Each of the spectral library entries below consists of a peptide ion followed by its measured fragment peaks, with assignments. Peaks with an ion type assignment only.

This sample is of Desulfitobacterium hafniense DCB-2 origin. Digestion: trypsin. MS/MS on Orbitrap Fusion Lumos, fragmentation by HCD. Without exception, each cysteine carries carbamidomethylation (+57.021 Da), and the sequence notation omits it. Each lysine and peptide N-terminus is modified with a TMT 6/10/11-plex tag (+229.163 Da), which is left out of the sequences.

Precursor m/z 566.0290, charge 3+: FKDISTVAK
230.172	560	cleaved tag
349.246	45	a1+
376.278	224	y1+
377.241	75	b1+
425.269	999	b3++
447.316	379	y2+
481.811	113	b4++
516.322	24	b5-H2O++
525.327	132	b5++
546.385	178	y3+
560.026	31	precursor-H2O+++
560.360	62	precursor-H2O+++ isotope
575.852	148	b6++
616.380	28	b7-H2O++
616.882	40	b7-H2O++ isotope
625.386	93	b7++
625.887	106	b7++ isotope
647.433	158	y4+
660.424	67	y8++
660.924	70	y8++ isotope
716.455	24	y5-H2O+
734.464	408	y5+
847.551	265	y6+
849.530	111	b3+
962.580	66	y7+
1049.646	40	b5+
1122.699	24	a6+
1132.685	34	b6-H2O+
1150.694	41	b6+
1151.697	45	b6+ isotope
1249.765	35	b7+
1250.767	37	b7+ isotope
Reliability: confident, 99%

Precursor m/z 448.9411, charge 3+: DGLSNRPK
112.088	58	imm R-NH3
202.084	48	internal SN
230.172	558	cleaved tag
237.170	134	y2++
258.147	16	internal GLS
306.708	61	y3-NH3++
315.206	53	y6+++
315.222	32	y3++
345.201	187	b1+
363.731	31	y4-NH3++
372.244	28	y4++
374.228	37	a2+
376.280	367	y1+
402.223	324	b2+
415.761	33	y5++
436.748	157	b6++
442.940	44	precursor-H2O+++
443.273	57	precursor-NH3+++
472.304	17	y6++
473.334	999	y2+
485.275	24	b7++
487.313	207	a3+
492.305	15	y7-NH3++
500.814	413	y7++
515.309	341	b3+
574.346	51	a4+
584.331	72	b4-H2O+
602.342	176	b4+
612.410	63	y3-NH3+
688.390	27	a5+
698.376	16	b5-H2O+
716.386	93	b5+
726.454	25	y4-NH3+
813.487	38	y5-NH3+
855.462	34	b6-NH3+
Reliability: confident, 99%

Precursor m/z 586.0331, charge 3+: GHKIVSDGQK
110.072	209	imm H
230.172	999	cleaved tag
376.279	389	y1+
391.261	220	b3++
424.255	165	b2+
447.803	308	b4++
497.339	153	b5++
561.360	601	y3+
598.368	393	b7++
735.458	185	y9++
763.421	506	y5+
862.487	256	y6+
975.574	206	y7+
Reliability: confident, 99%

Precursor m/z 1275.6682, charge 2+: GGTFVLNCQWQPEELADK
101.072	22	imm Q
120.082	30	imm F
159.093	60	imm W
199.109	40	internal PE-CO
227.104	95	internal PE
230.172	871	cleaved tag
259.094	42	internal EE
259.198	33	a1+
275.083	66	internal NC
287.194	94	b1+
289.099	98	internal CQ
315.147	45	internal QW
316.221	40	a2+
338.137	26	internal PEE-H2O
344.216	98	b2+
356.148	141	internal PEE
376.279	901	y1+
388.168	37	internal LNC
403.142	76	internal NCQ
417.270	186	a3+
427.254	35	b3-H2O+
445.265	493	b3+
469.233	51	internal PEEL
475.180	37	internal CQW
491.307	263	y2+
562.345	252	y3+
564.339	467	a4+
574.324	80	b4-H2O+
589.223	45	internal NCQW
592.334	999	b4+
655.298	52	internal PEELAD
663.409	378	a5+
675.430	209	y4+
691.404	895	b5+
776.493	71	a6+
804.485	451	b6+
890.537	61	a7+
915.507	33	y6-H2O+
918.532	350	b7+
933.517	41	y6+
1012.559	63	y7-H2O+
1030.570	845	y7+
1050.569	147	a8+
1078.564	184	b8+
1140.620	55	y8-H2O+
1141.608	151	y8-NH3+
1158.630	74	y8+
1178.628	91	a9+
1179.630	100	a9+ isotope
1189.602	37	b9-NH3+
1190.600	42	b9-NH3+ isotope
1206.624	235	b9+
1207.626	240	b9+ isotope
1344.713	41	y9+
1345.714	49	y9+ isotope
1364.709	79	a10+
1365.710	119	a10+ isotope
1375.684	33	b10-NH3+
1392.705	96	b10+
1393.707	100	b10+ isotope
1492.768	24	a11+
1520.762	59	b11+
1521.766	103	b11+ isotope
Reliability: confident, 99%

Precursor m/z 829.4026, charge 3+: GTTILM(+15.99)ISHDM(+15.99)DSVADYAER
110.072	607	imm H
136.076	95	imm Y
158.093	81	y1-NH3+
175.120	371	y1+
197.104	70	internal SH-CO
201.088	42	internal AE
201.125	48	internal IS
225.099	178	internal SH
230.172	334	cleaved tag
253.095	198	internal HD
287.137	66	y2-NH3+
287.193	51	b1+
322.117	37	internal SHD-H2O
340.128	136	internal SHD
350.137	37	internal ADY
358.174	40	y3-NH3+
360.246	42	a2+
375.201	72	y3+
388.242	94	b2+
461.295	77	a3+
471.279	44	b3-H2O+
489.291	469	b3+
521.239	64	y4-NH3+
538.266	781	y4+
574.380	302	a4+
584.366	72	b4-H2O+
602.375	973	b4+
636.267	37	y5-NH3+
653.293	64	y5+
687.465	102	a5+
715.460	999	b5+
724.330	131	y6+
798.498	599	b6-CH4SO+
823.398	136	y7+
862.496	259	b6+
910.432	547	y8+
911.583	203	b7-CH4SO+
975.582	75	b7+
998.615	191	b8-CH4SO+
1025.460	279	y9+
1044.603	38	b8-H2O+
1062.614	57	b8+
1108.497	483	y10-CH4SO+
1223.525	576	y11-CH4SO+
1360.583	121	y12-CH4SO+
1447.617	104	y13-CH4SO+
1448.619	108	y13-CH4SO+ isotope
Reliability: confident, 99%